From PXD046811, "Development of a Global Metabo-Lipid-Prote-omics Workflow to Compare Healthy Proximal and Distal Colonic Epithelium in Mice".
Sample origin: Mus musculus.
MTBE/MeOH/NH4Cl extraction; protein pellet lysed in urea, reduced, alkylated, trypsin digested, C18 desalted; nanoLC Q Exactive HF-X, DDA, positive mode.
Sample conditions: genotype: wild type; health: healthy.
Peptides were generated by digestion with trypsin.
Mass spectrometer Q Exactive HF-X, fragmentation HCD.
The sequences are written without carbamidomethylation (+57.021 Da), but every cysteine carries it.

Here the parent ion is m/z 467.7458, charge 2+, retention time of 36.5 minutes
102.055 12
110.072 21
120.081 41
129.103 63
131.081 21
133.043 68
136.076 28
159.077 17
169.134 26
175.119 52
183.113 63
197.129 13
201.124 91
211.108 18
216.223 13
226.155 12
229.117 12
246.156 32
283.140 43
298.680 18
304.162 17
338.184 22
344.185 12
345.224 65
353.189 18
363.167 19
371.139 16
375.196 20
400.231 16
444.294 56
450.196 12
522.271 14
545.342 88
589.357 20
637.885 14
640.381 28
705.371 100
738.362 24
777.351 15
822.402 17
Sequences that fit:
1) EVCTVVAR with an M+1 precursor [high, 90%]
Modifications: only the fixed ones
Chemical formula: C38H68N12O13S
Theoretical neutral mass: 932.4750 Da
Matched intensity: 51%
Neutral mass: 933.477 Da (M+1 peak)
Fragment annotation:
a1: 102.055
imm. C(cam): 133.043
y1: 175.119
a2: 201.124
b2-H2O: 211.108
b2: 229.117
y2: 246.156
y6-H2O++: 344.185
y3: 345.224
y6++: 353.189
b3-H2O: 371.139
y4: 444.294
y5: 545.342
y6: 705.371